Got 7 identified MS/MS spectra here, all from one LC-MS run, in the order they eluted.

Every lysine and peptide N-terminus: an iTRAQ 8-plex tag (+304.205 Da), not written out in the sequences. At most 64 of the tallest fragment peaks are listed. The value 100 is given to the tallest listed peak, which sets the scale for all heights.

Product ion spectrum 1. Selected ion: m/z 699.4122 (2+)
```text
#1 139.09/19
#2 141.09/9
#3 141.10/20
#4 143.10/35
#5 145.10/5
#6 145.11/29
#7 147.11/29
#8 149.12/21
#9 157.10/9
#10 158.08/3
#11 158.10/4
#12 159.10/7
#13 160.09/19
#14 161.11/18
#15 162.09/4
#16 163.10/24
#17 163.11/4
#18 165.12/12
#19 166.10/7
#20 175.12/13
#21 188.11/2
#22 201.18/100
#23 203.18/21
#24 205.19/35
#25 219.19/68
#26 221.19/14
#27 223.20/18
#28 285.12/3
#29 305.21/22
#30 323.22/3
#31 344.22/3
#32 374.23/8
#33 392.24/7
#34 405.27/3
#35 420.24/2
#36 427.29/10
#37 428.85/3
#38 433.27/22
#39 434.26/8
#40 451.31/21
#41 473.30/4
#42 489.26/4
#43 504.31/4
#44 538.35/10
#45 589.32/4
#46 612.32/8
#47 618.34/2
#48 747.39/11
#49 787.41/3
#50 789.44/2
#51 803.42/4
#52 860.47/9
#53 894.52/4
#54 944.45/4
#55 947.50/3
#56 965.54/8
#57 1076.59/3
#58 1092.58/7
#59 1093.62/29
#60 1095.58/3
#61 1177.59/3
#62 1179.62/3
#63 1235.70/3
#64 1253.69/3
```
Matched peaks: 451.31 [y(1)], 538.35 [y(2)], 894.52 [y(5)], 965.54 [y(6)], 433.27 [b(1)], 504.31 [b(2)], 618.34 [b(3)], 747.39 [b(4)], 860.47 [b(5)], 947.50 [b(6)], 405.27 [a(1)], 305.21 [cleaved tag]
Ranking:
1. QANELSK 0.90

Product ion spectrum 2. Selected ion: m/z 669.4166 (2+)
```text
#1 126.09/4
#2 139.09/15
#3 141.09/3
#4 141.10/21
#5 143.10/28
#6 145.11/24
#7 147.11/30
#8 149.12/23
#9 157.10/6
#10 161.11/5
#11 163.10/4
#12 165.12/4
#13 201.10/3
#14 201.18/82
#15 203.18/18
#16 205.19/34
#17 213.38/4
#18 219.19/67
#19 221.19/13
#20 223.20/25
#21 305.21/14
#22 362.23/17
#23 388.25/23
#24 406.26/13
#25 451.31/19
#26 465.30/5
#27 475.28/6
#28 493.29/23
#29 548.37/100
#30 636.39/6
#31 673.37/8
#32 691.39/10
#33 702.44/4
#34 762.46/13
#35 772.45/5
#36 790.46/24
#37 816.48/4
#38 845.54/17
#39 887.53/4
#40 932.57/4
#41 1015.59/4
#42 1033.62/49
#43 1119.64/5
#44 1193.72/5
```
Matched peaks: 451.31 [y(1)], 548.37 [y(2)], 845.54 [y(5)], 932.57 [y(6)], 406.26 [b(1)], 493.29 [b(2)], 691.39 [b(4)], 790.46 [b(5)], 475.28 [b(2)-H2O], 673.37 [b(4)-H2O], 772.45 [b(5)-H2O], 465.30 [a(2)], 762.46 [a(5)], 305.21 [cleaved tag]
Ranking:
1. TSPTVPK 0.99

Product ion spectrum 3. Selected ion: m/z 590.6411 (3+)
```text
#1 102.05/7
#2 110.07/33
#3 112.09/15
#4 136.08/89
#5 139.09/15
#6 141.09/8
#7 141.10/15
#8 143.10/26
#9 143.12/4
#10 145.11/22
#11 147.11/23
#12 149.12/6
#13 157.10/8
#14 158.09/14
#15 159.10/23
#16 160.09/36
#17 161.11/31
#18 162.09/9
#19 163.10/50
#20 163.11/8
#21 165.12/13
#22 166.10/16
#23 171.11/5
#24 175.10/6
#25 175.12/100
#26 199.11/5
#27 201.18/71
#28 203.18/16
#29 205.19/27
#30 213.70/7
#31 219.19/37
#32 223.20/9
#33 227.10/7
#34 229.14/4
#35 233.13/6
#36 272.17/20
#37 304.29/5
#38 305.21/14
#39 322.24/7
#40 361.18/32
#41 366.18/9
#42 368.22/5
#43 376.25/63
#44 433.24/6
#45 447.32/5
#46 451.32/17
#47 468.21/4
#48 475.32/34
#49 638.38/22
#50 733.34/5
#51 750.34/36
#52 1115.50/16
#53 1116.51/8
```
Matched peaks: 175.12 [y(1)], 361.18 [y(3)], 750.34 [y(6)], 376.25 [b(1)], 475.32 [b(2)], 638.38 [b(3)], 158.09 [y(1)-NH3], 1115.50 [y(9)-NH3], 447.32 [a(2)], 102.05 [E immonium], 112.09 [R-NH3 immonium], 136.08 [Y immonium], 305.21 [cleaved tag]
Ranking:
1. AVYPERPYEGER 0.99

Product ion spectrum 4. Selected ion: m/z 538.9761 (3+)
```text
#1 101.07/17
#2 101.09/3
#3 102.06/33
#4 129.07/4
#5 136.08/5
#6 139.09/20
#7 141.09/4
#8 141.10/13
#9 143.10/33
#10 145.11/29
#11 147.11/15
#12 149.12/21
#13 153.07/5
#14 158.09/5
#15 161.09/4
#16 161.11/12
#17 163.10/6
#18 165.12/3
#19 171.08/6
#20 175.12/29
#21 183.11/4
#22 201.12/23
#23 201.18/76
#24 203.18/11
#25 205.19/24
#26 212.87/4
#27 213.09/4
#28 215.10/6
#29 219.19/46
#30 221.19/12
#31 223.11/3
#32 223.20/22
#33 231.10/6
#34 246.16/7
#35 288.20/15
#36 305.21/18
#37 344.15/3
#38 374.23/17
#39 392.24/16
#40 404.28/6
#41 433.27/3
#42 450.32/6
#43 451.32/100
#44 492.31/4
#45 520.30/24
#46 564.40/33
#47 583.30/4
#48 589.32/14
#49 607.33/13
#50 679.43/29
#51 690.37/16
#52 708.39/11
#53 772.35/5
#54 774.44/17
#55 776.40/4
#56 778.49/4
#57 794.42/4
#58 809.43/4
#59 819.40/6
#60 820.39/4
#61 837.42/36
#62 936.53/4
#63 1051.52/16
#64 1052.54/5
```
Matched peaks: 451.32 [y(1)], 564.40 [y(2)], 679.43 [y(3)], 778.49 [y(4)], 392.24 [b(1)], 520.30 [b(2)], 607.33 [b(3)], 708.39 [b(4)], 837.42 [b(5)], 1051.52 [b(7)], 589.32 [b(3)-H2O], 690.37 [b(4)-H2O], 819.40 [b(5)-H2O], 820.39 [b(5)-NH3], 492.31 [a(2)], 809.43 [a(5)], 101.07 [Q immonium], 102.06 [E immonium], 305.21 [cleaved tag]
Ranking:
1. SQSTEVDIK 0.99

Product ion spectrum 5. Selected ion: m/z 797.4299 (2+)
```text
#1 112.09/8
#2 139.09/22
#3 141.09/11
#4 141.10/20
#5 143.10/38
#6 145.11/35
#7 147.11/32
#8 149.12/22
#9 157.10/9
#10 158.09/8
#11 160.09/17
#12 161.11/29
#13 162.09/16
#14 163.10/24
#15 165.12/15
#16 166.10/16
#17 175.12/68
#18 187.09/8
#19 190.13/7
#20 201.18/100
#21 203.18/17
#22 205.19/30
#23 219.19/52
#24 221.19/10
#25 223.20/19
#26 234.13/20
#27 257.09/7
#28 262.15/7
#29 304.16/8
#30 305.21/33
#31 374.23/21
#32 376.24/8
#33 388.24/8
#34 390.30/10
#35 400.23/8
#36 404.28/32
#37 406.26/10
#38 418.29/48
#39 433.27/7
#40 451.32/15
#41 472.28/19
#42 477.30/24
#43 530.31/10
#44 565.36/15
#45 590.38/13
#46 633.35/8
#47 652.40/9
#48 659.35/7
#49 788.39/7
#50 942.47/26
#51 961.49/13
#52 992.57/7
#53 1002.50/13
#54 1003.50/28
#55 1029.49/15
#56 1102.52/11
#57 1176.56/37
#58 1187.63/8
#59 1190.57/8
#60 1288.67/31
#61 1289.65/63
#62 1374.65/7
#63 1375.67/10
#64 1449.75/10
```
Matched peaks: 175.12 [y(1)], 530.31 [y(4)], 659.35 [y(5)], 788.39 [y(6)], 942.47 [y(8)], 1029.49 [y(9)], 1176.56 [y(10)], 418.29 [b(1)], 565.36 [b(2)], 652.40 [b(3)], 158.09 [y(1)-NH3], 390.30 [a(1)], 112.09 [R-NH3 immonium], 305.21 [cleaved tag]
Ranking:
1. LFSPGEEQQVR 0.99

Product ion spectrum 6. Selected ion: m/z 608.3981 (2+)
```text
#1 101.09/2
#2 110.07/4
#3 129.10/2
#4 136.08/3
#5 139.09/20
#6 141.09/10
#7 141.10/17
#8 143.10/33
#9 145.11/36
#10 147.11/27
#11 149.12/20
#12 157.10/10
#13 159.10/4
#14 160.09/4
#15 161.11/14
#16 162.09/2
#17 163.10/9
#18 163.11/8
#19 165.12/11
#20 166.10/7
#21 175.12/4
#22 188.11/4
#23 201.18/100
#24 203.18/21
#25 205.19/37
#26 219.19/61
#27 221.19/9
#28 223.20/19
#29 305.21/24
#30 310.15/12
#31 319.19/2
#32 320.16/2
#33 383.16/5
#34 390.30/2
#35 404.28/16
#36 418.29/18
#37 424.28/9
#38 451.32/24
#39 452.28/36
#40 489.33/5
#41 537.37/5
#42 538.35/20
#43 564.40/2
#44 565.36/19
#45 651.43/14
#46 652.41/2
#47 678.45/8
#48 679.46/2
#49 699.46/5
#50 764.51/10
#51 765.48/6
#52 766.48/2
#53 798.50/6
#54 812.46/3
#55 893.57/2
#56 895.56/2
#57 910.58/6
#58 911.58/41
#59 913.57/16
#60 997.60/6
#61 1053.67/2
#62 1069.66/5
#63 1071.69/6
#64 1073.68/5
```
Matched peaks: 175.12 [y(1)], 538.35 [y(4)], 651.43 [y(5)], 798.50 [y(6)], 418.29 [b(1)], 565.36 [b(2)], 678.45 [b(3)], 390.30 [a(1)], 537.37 [a(2)], 110.07 [H immonium]
Ranking:
1. LFILIHR 0.90

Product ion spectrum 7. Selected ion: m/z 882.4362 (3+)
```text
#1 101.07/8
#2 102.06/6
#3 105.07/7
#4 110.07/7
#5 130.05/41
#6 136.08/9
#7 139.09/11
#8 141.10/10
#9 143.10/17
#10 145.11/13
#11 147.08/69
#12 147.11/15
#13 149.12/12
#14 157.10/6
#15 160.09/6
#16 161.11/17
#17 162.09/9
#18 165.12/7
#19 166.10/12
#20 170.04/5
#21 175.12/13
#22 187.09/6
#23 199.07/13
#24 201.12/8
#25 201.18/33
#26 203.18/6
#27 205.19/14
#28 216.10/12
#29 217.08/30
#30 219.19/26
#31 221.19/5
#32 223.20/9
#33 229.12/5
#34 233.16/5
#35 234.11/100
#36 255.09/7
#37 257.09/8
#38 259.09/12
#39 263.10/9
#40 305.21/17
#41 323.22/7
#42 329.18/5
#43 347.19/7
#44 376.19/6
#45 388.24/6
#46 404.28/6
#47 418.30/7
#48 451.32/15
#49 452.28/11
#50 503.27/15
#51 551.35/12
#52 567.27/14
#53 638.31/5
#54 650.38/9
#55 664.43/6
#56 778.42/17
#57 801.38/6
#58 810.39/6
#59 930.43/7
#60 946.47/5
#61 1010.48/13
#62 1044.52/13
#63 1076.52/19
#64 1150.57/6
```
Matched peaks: 147.08 [y(1)], 234.11 [y(2)], 347.19 [y(3)], 567.27 [b(2)], 638.31 [b(3)], 1010.48 [b(7)], 1076.52 [b(17)^2], 130.05 [y(1)-NH3], 216.10 [y(2)-H2O], 217.08 [y(2)-NH3], 329.18 [y(3)-H2O], 503.27 [b(2)-CH4SO], 946.47 [b(7)-CH4SO], 376.19 [internal-LDF], 101.07 [Q immonium], 102.06 [E immonium], 305.21 [cleaved tag]
Ranking:
1. M[Oxidation]DATAAELVEERDTALDFLSQ 0.90

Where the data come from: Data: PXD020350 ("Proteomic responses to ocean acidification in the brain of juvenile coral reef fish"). Sample origin: Acanthochromis polyacanthus. Sample details: material: whole brain; time: juvenile, 5 weeks old; extract: protein, tryptic peptides, SCX fractionated; mixed channels: control and elevated CO2 (short-term, long-term, inter-generational) for sensitive and tolerant parental phenotypes. The protein sample was treated with trypsin for digestion. Instrument = Q Exactive HF.